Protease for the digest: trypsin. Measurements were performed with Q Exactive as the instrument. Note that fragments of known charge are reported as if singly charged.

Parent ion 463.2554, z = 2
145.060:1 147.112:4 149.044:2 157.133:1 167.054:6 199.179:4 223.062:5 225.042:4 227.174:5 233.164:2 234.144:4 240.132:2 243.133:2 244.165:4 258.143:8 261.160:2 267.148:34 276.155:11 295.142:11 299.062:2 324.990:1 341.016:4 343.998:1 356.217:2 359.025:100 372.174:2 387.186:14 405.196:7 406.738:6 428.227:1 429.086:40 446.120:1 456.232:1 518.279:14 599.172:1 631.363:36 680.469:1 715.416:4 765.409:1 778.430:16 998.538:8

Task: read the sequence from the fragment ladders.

Precursor neutral mass is 924.496 Da (m/z 463.2554, charge state 2+).

In the y series, reading runs from the C-terminus and begins at water plus a proton (19.018):
y1 147.112: +128.094 = K
y2 276.155: +129.043 = E
y3 405.196: +129.041 = E
y4 518.279: +113.083 = L/I
y5 631.363: +113.084 = L/I
y6 778.430: +147.067 = F
Mass difference, last y ion to MH+: 147.07 = F

The peptide assignment is FFLIEEK, for which the calculated mass is 924.496 Da. Telling L from I takes more than these masses.

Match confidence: 0.99
What each peak is:
- 147.112: y1
- 199.179: int. LI-CO
- 227.174: int. LI
- 233.164: int. FL-CO
- 243.133: int. IE
- 258.143: y2-H2O
- 261.160: int. FL
- 267.148: a2
- 276.155: y2
- 295.142: b2
- 356.217: int. LIE
- 372.174: int. IEE
- 387.186: y3-H2O
- 405.196: y3
- 518.279: y4
- 631.363: y5
- 778.430: y6